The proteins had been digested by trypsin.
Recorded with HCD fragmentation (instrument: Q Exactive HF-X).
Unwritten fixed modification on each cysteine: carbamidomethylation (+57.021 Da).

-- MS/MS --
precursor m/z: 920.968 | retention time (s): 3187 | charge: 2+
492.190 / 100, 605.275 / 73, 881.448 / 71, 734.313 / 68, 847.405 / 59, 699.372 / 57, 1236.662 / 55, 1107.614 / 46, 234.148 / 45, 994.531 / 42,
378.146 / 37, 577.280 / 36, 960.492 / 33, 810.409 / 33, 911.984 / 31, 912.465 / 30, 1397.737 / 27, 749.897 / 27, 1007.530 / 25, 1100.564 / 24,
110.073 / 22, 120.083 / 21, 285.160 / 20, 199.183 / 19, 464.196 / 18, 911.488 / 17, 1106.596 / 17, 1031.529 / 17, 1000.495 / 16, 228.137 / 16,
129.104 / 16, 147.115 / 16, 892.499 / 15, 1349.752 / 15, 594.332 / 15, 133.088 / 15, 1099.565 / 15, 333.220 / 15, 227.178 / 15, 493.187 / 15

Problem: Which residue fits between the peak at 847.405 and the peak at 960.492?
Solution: Spacing 113.087 -> leucine or isoleucine (L/I), residue mass 113.084.

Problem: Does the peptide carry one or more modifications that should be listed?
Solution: Yes, it has cyclisation to pyroglutamate on the N-terminus.

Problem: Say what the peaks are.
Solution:
- y1 +K, 147.115
- y2 +S, 234.148
- y3 +V, 333.220
- y5 +NF, 594.332
- y7 +SE, 810.409
- y8 +A, 881.448
- y9 +I, 994.531
- y10 +L, 1107.614
- y11 +E, 1236.662
- y12 +I, 1349.752
- b3 +(pyro)-QEH, 378.146
- b4 +N, 492.190
- b5 +I, 605.275
- b6 +E, 734.313
- b7 +L, 847.405
- b8 +I, 960.492
- b9 +A, 1031.529
- y1-H2O, 129.104
- a4, 464.196
- a5, 577.280
- internal LI-CO, 199.183
- internal LI, 227.178
- internal NI, 228.137
- imm. H, 110.073
- imm. F, 120.083

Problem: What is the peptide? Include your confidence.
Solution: (pyro)-QEHNIELIASENFVSK
Estimated confidence: 0.99

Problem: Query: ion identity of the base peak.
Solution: The ion observed at m/z 492.190 is b4. It represents the first 4 residues (QEHN), charge 1+.

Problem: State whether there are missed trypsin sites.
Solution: None.

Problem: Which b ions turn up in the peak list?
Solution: b3, b4, b5, b6, b7, b8 and b9.